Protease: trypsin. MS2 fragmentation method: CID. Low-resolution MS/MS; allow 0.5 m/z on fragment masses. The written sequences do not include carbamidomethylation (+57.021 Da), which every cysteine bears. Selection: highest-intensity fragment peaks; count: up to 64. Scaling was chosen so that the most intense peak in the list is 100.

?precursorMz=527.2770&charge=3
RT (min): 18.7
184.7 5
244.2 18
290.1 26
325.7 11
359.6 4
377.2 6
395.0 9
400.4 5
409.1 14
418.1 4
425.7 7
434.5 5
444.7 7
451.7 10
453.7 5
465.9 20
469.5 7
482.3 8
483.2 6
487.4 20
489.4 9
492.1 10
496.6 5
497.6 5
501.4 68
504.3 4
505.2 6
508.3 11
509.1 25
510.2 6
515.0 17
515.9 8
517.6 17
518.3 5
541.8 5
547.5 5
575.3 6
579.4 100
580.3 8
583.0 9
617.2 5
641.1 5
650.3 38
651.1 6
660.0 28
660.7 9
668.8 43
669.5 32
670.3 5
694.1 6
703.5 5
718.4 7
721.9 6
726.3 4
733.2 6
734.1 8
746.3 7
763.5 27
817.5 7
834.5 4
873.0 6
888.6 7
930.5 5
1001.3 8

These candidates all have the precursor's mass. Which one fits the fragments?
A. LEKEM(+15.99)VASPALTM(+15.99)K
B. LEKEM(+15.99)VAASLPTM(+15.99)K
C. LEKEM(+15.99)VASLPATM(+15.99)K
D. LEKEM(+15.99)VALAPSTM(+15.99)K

LEKEM(+15.99)VALAPSTM(+15.99)K, option D. The b and y ion matches total 14 for A, 12 for B, 11 for C and 18 for D.

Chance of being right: 0.99
Marked peaks:
- y_5++, 290.1
- y_6++, 325.7
- y_3-H2O+, 377.2
- b_8++, 465.9
- y_4+, 482.3
- b_9++, 501.4
- y_5+, 579.4
- y_5+ isotope, 580.3
- y_6+, 650.3
- y_6+ isotope, 651.1
- y_12++, 668.8
- a_6+, 718.4
- y_13++, 734.1
- y_7+, 763.5
- b_7+, 817.5
- y_8+, 834.5
- b_8+, 930.5